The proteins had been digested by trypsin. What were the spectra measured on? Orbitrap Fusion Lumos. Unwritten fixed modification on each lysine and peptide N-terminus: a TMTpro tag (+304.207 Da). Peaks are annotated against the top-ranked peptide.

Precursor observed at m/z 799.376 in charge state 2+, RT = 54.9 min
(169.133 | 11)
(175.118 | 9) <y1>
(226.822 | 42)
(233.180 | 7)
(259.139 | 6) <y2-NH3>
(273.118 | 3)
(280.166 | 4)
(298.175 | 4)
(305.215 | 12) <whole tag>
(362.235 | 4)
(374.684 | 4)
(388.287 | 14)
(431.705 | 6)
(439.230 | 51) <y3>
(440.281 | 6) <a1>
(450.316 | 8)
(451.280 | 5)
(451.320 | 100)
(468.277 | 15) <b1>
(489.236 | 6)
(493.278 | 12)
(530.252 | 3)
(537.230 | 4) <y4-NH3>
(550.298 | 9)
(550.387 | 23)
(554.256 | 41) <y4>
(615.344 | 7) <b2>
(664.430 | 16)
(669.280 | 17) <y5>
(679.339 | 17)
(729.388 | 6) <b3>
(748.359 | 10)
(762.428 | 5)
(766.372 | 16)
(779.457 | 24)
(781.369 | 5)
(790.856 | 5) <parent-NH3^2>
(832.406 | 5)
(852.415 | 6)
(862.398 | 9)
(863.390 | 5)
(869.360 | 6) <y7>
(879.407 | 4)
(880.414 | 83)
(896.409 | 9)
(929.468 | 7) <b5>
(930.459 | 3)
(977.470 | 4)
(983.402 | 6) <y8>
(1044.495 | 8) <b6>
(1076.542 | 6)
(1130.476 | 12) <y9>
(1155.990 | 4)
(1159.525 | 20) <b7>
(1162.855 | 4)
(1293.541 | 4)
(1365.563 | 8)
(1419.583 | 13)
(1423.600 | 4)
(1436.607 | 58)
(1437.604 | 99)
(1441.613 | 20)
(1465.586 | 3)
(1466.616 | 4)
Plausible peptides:
  YFNAEDDYTR [high, 99%]
Mods: only the fixed ones | Formula: C65[13C]7H101N15[15N]2O24 | Calculated mass: 1596.7381 Da | Share of listed intensity explained: 25% | Bond coverage: 7 of 9 | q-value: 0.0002 | Observed mass: 1596.737 Da | Residues the ladder does not order: A4-E5, Y8-T9